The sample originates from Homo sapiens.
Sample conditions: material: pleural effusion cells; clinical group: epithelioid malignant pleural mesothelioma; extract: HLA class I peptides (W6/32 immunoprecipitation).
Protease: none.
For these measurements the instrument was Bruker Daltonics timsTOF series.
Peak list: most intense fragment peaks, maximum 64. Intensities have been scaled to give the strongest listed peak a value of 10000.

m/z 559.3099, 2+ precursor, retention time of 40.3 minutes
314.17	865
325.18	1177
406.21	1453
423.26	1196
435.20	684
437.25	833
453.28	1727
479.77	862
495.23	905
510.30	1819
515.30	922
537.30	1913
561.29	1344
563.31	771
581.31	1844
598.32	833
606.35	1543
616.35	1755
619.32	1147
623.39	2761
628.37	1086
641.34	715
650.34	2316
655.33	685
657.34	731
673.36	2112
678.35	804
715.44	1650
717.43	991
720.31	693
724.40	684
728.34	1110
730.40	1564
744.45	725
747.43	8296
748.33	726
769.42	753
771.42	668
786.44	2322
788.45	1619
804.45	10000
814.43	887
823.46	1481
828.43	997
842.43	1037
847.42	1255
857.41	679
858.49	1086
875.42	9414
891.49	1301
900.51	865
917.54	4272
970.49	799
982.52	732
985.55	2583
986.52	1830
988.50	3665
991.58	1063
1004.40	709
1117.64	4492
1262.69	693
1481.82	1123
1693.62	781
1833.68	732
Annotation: 423.26 [y3 +KYL], 537.30 [y4 +N], 747.43 [y6 +PL], 804.45 [y7 +G], 917.54 [y8 +L], 314.17 [b3 +AEL], 823.46 [b8], 986.52 [b9 +Y], 730.40 [y6-NH3], 900.51 [y8-NH3], 563.31 [b6-H2O], 325.18 [internal PLN], 453.28 [internal PLNK], 616.35 [internal PLNKY]
Best match: AELGPLNKYL [confident]
Modified residues: none
Molecular formula: C52H84N12O15
Monoisotopic mass: 1116.6179 Da
Species: Homo sapiens
Precursor neutral mass: 1116.605 Da
Order taken from the database: A1-E2, P5-L6